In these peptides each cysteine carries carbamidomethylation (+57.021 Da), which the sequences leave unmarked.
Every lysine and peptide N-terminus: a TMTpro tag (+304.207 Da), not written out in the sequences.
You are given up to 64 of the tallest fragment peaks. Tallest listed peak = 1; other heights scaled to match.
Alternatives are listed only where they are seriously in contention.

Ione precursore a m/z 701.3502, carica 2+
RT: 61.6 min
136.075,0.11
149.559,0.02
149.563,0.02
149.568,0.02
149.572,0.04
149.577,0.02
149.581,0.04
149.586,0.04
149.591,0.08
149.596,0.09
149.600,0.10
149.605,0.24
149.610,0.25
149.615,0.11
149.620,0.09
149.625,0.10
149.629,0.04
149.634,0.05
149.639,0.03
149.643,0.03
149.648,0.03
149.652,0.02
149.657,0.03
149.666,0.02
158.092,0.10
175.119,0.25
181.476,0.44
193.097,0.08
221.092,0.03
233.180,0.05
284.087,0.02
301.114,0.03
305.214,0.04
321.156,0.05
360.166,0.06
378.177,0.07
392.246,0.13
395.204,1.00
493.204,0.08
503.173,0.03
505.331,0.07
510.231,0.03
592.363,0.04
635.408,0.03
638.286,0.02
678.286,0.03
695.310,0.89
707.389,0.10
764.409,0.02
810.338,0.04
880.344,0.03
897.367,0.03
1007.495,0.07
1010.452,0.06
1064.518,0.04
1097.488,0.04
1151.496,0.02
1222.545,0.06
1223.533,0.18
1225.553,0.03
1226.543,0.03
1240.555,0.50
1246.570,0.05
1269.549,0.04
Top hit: SLSDGQDGYR (prob. 0.99)
Chemical formula: C52[13C]7H93N15[15N]2O22
Bonds covered: 9 of 9
Protein match: Semaphorin-4G (Sema4g, Q9WUH7)
Position in protein: 600-609
Stretches of unproven order: none
Interpreted peaks:
136.075,0.11 <imm. Y>
149.559,0.02 <n/a>
149.563,0.02 <n/a>
149.568,0.02 <n/a>
149.572,0.04 <n/a>
149.577,0.02 <n/a>
149.581,0.04 <n/a>
149.586,0.04 <n/a>
149.591,0.08 <n/a>
149.596,0.09 <n/a>
149.600,0.10 <n/a>
149.605,0.24 <n/a>
149.610,0.25 <n/a>
149.615,0.11 <n/a>
149.620,0.09 <n/a>
149.625,0.10 <n/a>
149.629,0.04 <n/a>
149.634,0.05 <n/a>
149.639,0.03 <n/a>
149.643,0.03 <n/a>
149.648,0.03 <n/a>
149.652,0.02 <n/a>
149.657,0.03 <n/a>
149.666,0.02 <n/a>
158.092,0.10 <y1-NH3>
175.119,0.25 <y1>
181.476,0.44 <n/a>
193.097,0.08 <int(GY-CO)>
221.092,0.03 <int(GY)>
233.180,0.05 <n/a>
284.087,0.02 <n/a>
301.114,0.03 <int(DGQ)>
305.214,0.04 <cleaved tag>
321.156,0.05 <y2-NH3>
360.166,0.06 <n/a>
378.177,0.07 <y3-NH3>
392.246,0.13 <b1>
395.204,1.00 <y3>
493.204,0.08 <y4-NH3>
503.173,0.03 <n/a>
505.331,0.07 <b2>
510.231,0.03 <y4>
592.363,0.04 <b3>
635.408,0.03 <n/a>
638.286,0.02 <y5>
678.286,0.03 <y6-NH3>
695.310,0.89 <y6>
707.389,0.10 <b4>
764.409,0.02 <b5>
810.338,0.04 <y7>
880.344,0.03 <y8-NH3>
897.367,0.03 <y8>
1007.495,0.07 <b7>
1010.452,0.06 <y9>
1064.518,0.04 <b8>
1097.488,0.04 <n/a>
1151.496,0.02 <n/a>
1222.545,0.06 <n/a>
1223.533,0.18 <n/a>
1225.553,0.03 <n/a>
1226.543,0.03 <n/a>
1240.555,0.50 <n/a>
1246.570,0.05 <n/a>
1269.549,0.04 <n/a>

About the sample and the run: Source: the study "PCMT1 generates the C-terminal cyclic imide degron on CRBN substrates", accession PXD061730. Species listed for the study: Homo sapiens and Mus musculus. Conditions of this sample: run type: fraction series; material: hippocampus; tmt channels: wild type and Crbn knockout mice (4 each); fraction: 10. Peptides were produced with trypsin as the protease. The measurements used Orbitrap Eclipse as the mass spectrometer and HCD for fragmentation.